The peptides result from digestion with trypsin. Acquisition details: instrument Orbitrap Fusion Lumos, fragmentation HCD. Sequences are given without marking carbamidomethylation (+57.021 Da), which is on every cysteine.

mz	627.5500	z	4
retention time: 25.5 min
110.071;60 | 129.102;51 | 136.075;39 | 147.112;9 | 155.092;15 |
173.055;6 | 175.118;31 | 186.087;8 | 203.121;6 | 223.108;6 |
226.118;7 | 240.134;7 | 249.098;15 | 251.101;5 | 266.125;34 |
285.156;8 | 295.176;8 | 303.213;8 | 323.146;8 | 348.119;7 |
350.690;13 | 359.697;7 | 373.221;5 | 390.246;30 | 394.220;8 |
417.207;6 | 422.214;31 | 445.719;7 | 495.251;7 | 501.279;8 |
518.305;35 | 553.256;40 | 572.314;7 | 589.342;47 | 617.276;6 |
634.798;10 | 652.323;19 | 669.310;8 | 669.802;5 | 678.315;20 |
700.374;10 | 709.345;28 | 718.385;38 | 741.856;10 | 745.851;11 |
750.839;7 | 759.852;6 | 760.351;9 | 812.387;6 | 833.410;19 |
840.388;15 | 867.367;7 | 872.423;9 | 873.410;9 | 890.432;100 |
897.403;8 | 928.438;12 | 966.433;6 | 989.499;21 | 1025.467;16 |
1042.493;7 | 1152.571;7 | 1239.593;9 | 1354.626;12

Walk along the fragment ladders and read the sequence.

The neutral mass is 2506.171 Da for the 4+ precursor at m/z 627.5500.

Start at 19.018 (water plus a proton) and follow the y series from the C-terminus:
y1 175.118: +156.100 = R
y2 303.213: +128.095 = K
y3 390.246: +87.033 = S
y4 518.305: +128.059 = Q
y5 589.342: +71.037 = A
y6 718.385: +129.043 = E
y7 833.410: +115.025 = D
y8 890.432: +57.022 = G
y9 989.499: +99.067 = V
y10 1152.571: +163.072 = Y
y11 1239.593: +87.022 = S
y12 1354.626: +115.033 = D
The whole peptide (MH+) lies 1152.55 above the last y ion, matching a gap, left open

b ladder from the N-terminus, baseline proton = 1.007:
b2 266.125: +265.118 = tentatively H + Q, order unknown
b3 323.146: +57.021 = G
b4 422.214: +99.068 = V
b5 553.256: +131.042 = M
b6 652.323: +99.067 = V
b7 709.345: +57.022 = G
b8 840.388: +131.043 = M
b9 897.403: +57.015 = G
b10 1025.467: +128.064 = Q

Between the cleavages of b 1025.467 and y 1354.626, by the precursor mass: 128.09 = K

So far the sequence reads [gap 265.118]GVMVGMGQKDSYVGDEAQSKR, with masses in place of the unread parts.

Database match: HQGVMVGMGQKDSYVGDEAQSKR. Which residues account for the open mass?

265.118 Da is HQ, whose residues add up to 265.117.
Calculated mass 2506.169 Da; observed 2506.171 Da.

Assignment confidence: high
Explained peaks: 110.071: immonium H, 136.075: immonium Y, 173.055: internal GD, 175.118: y1, 186.087: internal QG, 223.108: internal SY-CO, 240.134: y6+++, 249.098: b2-NH3, 251.101: internal SY, 266.125: b2, 285.156: internal QGV, 295.176: y5++, 303.213: y2, 323.146: b3, 350.690: y6-H2O++, 359.697: y6++, 373.221: y3-NH3, 390.246: y3, 394.220: a4, 417.207: y7++, 422.214: b4, 445.719: y8++, 495.251: y9++, 501.279: y4-NH3, 518.305: y4, 553.256: b5, 572.314: y5-NH3, 589.342: y5, 634.798: b12++, 652.323: b6, 669.310: b13-H2O++, 669.802: b13-NH3++, 678.315: b13++, 700.374: y6-H2O, 709.345: b7, 718.385: y6, 741.856: y13++, 750.839: b14-H2O++, 759.852: b14++, 760.351: b14++ iso1, 812.387: a8, 833.410: y7, 840.388: b8, 872.423: y8-H2O, 873.410: y8-NH3, 890.432: y8, 897.403: b9, 928.438: y17++, 989.499: y9, 1025.467: b10, 1152.571: y10, 1239.593: y11, 1354.626: y12